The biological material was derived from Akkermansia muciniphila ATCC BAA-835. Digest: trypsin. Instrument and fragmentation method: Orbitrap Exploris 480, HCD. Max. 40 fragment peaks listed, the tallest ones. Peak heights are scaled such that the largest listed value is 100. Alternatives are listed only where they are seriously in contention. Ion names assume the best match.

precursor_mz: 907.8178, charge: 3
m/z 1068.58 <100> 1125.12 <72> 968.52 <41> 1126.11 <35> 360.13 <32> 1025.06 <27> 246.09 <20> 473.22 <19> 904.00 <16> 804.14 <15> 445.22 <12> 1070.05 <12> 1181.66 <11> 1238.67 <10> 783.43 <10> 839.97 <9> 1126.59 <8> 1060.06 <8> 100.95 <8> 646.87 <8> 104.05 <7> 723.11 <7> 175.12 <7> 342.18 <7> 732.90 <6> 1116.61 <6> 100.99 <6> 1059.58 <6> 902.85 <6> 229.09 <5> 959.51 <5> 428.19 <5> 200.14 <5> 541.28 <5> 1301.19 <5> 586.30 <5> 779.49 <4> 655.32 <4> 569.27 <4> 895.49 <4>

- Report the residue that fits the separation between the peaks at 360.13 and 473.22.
  With a residue mass of 113.08, leucine or isoleucine (L/I) matches the gap of 113.09.

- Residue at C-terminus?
  Arginine [R].

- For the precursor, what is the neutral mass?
  Taking the proton mass 1.00728 off the m/z and then multiplying by 3 gives 2720.432 Da.

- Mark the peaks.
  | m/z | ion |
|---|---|
| 175.12 | y1 |
| 779.49 | y7 |
| 646.87 | y11++ |
| 732.90 | y13++ |
| 783.43 | y14++ |
| 839.97 | y15++ |
| 904.00 | y16++ |
| 968.52 | y17++ |
| 1025.06 | y18++ |
| 1068.58 | y19++ |
| 1125.12 | y20++ |
| 1181.66 | y21++ |
| 1238.67 | y22++ |
| 246.09 | b2 |
| 360.13 | b3 |
| 473.22 | b4 |
| 586.30 | b5 |
| 895.49 | y16-NH3++ |
| 959.51 | y17-H2O++ |
| 1059.58 | y19-H2O++ |
| 1060.06 | y19-NH3++ |
| 1116.61 | y20-NH3++ |
| 569.27 | b5-NH3 |
| 655.32 | b6-H2O |
| 445.22 | a4 |
| 229.09 | internal NN |
| 342.18 | internal NNL |
| 104.05 | immonium M |

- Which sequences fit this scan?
  MNNLLSIEQLTGDEIRDLLALGHR (very strong, 99%)

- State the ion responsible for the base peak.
  Peak m/z 1068.58 -> y19++: the last 19 residues (SIEQLTGDEIRDLLALGHR), charge 2+.